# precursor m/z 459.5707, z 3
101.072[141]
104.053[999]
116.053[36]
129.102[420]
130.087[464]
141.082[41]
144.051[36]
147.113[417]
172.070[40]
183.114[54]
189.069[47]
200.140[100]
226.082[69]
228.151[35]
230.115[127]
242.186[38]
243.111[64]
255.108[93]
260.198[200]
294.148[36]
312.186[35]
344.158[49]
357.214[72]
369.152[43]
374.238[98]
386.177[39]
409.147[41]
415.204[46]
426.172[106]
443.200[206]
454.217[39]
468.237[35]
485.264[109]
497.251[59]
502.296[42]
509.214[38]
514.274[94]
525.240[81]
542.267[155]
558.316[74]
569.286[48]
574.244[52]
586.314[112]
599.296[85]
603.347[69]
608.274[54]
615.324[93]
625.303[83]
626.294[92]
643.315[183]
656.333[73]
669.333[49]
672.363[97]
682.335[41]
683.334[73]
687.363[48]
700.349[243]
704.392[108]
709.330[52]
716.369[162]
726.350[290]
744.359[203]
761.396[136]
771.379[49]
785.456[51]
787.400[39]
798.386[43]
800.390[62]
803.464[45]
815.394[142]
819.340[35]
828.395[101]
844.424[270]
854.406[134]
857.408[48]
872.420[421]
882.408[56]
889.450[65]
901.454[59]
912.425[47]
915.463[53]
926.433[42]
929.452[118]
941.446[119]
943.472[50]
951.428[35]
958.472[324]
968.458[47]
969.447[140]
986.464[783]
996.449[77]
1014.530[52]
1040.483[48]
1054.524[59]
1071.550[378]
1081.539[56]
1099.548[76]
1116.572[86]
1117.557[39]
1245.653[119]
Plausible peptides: {"MGNDRVTTQNLK": "very strong, 99%"}
Modified residues: none; Elemental formula: C55H97N19O20S; Monoisotopic mass: 1375.6878 Da; Error: +1.8 ppm; Intensity explained: 34%; Backbone bonds with an ion: 9 of 11; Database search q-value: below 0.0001; Source protein: Large ribosomal subunit protein uL3 (rplC, Q8NT09); Residues: 170-181; Taxon: Corynebacterium glutamicum; Observed mass: 1375.690 Da; Order not shown by the fragments: N3-R5
What each peak is:
ion	m/z
y1	147.113
y2	260.198
y3	374.238
y4	502.296
y5	603.347
y6	704.392
y7	803.464
y11	1245.653
b2	189.069
b5	574.244
y1-H2O	129.102
y1-NH3	130.087
y2-H2O	242.186
y3-NH3	357.214
y4-NH3	485.264
y5-NH3	586.314
y6-NH3	687.363
y7-H2O	785.456
b8-H2O	857.408
internal TQN	344.158
internal NDR	386.177
internal GNDR	443.200
imm. Q	101.072
imm. M	104.053

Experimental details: Sample: Corynebacterium glutamicum ATCC 13032. Recorded for this sample: strain: ATCC 13032; genotype: wild type; material: cells; medium: glucose minimal medium; time: late exponential phase; treatment: regular iron; dose: 36 µM iron. Digestion: trypsin. MS used: TripleTOF 6600.